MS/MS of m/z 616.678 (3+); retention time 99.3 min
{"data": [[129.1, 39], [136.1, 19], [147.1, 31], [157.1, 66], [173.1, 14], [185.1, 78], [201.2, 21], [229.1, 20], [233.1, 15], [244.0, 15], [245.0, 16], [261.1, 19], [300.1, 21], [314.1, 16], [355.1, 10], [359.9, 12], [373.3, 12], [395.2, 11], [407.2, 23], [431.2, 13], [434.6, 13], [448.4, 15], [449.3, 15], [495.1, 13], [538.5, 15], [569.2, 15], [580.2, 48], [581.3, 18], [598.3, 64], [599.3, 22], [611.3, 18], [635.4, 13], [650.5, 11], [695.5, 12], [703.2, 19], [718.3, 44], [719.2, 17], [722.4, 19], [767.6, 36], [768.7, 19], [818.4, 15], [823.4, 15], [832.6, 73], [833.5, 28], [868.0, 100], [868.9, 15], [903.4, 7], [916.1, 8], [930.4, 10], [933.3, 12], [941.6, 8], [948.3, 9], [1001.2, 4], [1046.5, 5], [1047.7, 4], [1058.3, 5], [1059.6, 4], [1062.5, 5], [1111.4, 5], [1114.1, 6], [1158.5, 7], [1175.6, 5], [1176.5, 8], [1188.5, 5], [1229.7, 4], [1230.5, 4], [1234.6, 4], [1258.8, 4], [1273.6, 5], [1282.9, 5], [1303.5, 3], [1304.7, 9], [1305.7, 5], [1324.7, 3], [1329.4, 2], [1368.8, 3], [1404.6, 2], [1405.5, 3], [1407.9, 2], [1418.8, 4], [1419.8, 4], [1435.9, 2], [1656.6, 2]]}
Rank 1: IAEVMEELKAVEVFLK, firm
Formula: C85H142N18O25S
Intensity explained: 48%
Bonds covered: 11 of 15
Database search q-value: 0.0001
From protein: Kinase non-catalytic C-lobe domain-containing protein 1 (Kndc1, Q0KK55)
Taxon: Mus musculus
Precursor neutral mass: 1847.012 Da
Order taken from the database: K9-V11, E12-V13, F14-L15
Fragment assignments: y1-H2O = 129.1 | y1 = 147.1 | a2 = 157.1 | b2 = 185.1 | b3 = 314.1 | b4-H2O = 395.2 | y3 = 407.2 | b11-H2O^2 = 598.3 | y5 = 635.4 | y12^2 = 718.3 | y13^2 = 767.6 | y14^2 = 832.6 | y15^2 = 868.0 | y8 = 933.3 | y9 = 1046.5 | y10 = 1175.6 | y11 = 1304.7 | y11 isotope = 1305.7 | b12-H2O = 1324.7 | y12-NH3 = 1418.8 | y12-NH3 isotope = 1419.8 | y12 = 1435.9

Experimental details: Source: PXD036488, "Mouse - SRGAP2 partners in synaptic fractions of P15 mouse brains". Sample organism: Mus musculus. The sample: strain: Swiss; material: brain synaptic membrane fraction; time: postnatal day 15; extract: co-immunoprecipitation, on-bead tryptic digest. Enzymatic digestion was performed using trypsin. Instrument and fragmentation method: Orbitrap Fusion, HCD. Fragments were measured at unit resolution, so match them within 0.5 m/z.